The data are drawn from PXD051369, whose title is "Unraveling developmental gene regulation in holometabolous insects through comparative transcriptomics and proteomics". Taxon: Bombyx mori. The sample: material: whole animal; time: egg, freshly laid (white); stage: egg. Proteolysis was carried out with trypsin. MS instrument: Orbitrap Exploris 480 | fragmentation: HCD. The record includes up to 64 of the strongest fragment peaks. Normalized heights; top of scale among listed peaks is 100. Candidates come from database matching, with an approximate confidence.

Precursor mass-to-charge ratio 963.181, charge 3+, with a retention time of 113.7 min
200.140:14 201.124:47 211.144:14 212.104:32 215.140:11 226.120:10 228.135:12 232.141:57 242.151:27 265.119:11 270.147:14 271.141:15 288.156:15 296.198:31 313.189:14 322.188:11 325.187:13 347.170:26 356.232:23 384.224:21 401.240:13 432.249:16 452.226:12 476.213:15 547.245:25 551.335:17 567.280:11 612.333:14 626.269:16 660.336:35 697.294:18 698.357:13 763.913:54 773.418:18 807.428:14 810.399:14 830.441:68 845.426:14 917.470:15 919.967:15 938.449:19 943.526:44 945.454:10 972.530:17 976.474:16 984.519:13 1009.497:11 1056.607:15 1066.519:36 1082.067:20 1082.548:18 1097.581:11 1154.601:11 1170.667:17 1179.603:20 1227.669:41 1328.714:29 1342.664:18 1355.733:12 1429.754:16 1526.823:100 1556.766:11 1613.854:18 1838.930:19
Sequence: AAAGLLDLPNLPK[+57.0215]DVYLGAGALAGAYC[+57.0215]R [40%]; else none of these [60%]
Peak labels: 626.269 = y5, 810.399 = y7, 938.449 = y9, 1009.497 = y10, 1066.519 = y11, 1179.603 = y12, 1342.664 = y13, 1556.766 = y15, 1838.930 = y17, 919.967 = y17(2+), 1082.067 = y20(2+), 271.141 = b4, 384.224 = b5, 612.333 = b7, 1328.714 = y25-H2O(2+), 1429.754 = b14-NH3, 356.232 = a5, 242.151 = int. AGL, 313.189 = int. AAGL, 325.187 = int. LPN, 660.336 = int. PK[+57.0215]DVY, 773.418 = int. PK[+57.0215]DVYL